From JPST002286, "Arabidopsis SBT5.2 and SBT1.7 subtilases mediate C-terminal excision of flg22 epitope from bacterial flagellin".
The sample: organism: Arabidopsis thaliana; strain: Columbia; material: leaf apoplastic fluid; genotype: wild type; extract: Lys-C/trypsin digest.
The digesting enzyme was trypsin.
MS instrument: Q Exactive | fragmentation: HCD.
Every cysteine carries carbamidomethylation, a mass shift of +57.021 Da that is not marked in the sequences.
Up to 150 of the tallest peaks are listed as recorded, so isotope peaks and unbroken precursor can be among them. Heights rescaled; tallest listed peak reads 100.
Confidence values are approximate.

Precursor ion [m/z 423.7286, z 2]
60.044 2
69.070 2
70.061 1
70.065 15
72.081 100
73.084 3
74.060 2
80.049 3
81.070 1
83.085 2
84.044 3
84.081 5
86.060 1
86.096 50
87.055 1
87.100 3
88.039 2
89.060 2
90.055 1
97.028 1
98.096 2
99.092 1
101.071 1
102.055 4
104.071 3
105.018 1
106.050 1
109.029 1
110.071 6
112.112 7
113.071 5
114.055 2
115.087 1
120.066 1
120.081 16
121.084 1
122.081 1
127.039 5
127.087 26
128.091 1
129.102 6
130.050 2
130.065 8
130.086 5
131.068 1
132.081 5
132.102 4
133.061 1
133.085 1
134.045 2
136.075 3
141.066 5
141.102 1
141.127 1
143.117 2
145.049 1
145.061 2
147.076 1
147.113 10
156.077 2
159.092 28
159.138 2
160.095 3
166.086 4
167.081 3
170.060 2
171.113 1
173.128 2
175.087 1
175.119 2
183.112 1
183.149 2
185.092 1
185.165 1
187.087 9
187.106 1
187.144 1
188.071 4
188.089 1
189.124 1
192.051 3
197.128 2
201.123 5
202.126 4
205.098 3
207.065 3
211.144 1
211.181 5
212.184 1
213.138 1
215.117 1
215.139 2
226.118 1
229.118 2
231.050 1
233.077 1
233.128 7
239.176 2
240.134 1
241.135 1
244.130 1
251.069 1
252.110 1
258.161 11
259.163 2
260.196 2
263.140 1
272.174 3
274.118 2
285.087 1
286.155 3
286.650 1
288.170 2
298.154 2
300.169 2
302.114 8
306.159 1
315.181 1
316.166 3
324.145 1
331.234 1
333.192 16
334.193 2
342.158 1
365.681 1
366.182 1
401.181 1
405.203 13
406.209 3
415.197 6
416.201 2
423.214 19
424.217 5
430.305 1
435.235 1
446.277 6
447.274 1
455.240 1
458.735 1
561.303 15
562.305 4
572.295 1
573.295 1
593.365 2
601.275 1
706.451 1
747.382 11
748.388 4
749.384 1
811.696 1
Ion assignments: 175.119 y1, 333.192 y3, 446.277 y4, 561.303 y5, 747.382 y6, 286.155 b2, 401.181 b3, 215.117 y2-NH3, 315.181 y3-H2O, 316.166 y3-NH3, 365.681 y6-NH3 2+, 258.161 a2, 187.144 internal IT-CO, 197.128 internal IT-H2O, 201.123 internal DI-CO, 215.139 internal IT, 229.118 internal DI, 274.118 internal WD-CO, 302.114 internal WD, 415.197 internal WDI, 72.081 V immonium, 74.060 T immonium, 86.096 L/I immonium, 88.039 D immonium, 159.092 W immonium, 73.084 V immonium 13C, 87.100 L/I immonium 13C, 160.095 W immonium 13C, 259.163 a2 13C, 334.193 y3 13C, 366.182 y6-NH3 2+ 13C, 416.201 internal WDI 13C, 562.305 y5 13C, 748.388 y6 13C, 749.384 y6 13C2
Call: VWDITGR [strong]
Formula: C38H59N11O11
Monoisotopic mass: 845.4396 Da
Matched intensity: 47%
Backbone bonds with an ion: 5 of 6
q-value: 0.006
Neutral mass: 845.443 Da
Order taken from the database: T5-G6